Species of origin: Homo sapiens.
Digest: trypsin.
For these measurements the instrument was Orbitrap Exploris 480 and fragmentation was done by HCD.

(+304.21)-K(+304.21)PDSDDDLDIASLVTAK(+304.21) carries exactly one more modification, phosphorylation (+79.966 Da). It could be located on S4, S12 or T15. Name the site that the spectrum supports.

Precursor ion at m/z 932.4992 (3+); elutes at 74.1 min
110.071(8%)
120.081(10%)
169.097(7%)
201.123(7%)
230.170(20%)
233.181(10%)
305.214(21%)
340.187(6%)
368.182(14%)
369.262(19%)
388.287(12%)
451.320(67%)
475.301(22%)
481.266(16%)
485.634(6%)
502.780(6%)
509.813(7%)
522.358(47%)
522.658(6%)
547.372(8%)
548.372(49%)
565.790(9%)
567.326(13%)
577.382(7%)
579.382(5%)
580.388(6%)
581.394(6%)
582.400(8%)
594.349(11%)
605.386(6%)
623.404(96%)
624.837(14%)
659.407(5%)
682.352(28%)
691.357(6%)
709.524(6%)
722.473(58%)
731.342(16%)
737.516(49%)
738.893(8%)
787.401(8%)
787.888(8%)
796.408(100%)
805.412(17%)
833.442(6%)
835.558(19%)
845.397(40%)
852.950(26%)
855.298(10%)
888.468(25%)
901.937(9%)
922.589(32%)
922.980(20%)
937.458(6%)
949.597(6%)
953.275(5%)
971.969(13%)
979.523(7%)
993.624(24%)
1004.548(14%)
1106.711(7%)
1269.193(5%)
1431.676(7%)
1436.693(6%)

The ion evidence from b(9)^2 at 845.397, y(6) at 922.589 and y(7) at 993.624 matches a modified S4 and not a modification on S12. S4, not T15, is consistent with y(3) at 623.404, y(4) at 722.473 and b(9)^2 at 845.397. Answer: S4 ((+304.21)-K(+304.21)PDS(+79.97)DDDLDIASLVTAK(+304.21)).

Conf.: 99%
Ions assigned: 451.320 = y(1), 522.358 = y(2), 623.404 = y(3), 722.473 = y(4), 835.558 = y(5), 922.589 = y(6), 993.624 = y(7), 1106.711 = y(8), 737.516 = b(1), 369.262 = b(1)^2, 949.597 = b(3), 475.301 = b(3)^2, 731.342 = b(7)^2, 787.888 = b(8)^2, 845.397 = b(9)^2, 901.937 = b(10)^2, 937.458 = b(11)^2, 659.407 = y(10)-NH3^2, 509.813 = b(4)-H3PO4^2, 567.326 = b(5)-H3PO4^2, 624.837 = b(6)-H3PO4^2, 682.352 = b(7)-H3PO4^2, 738.893 = b(8)-H3PO4^2, 796.408 = b(9)-H3PO4^2, 852.950 = b(10)-H3PO4^2, 888.468 = b(11)-H3PO4^2, 971.969 = b(12)-H2O^2, 709.524 = a(1), 201.123 = int. SL, 305.214 = cleaved tag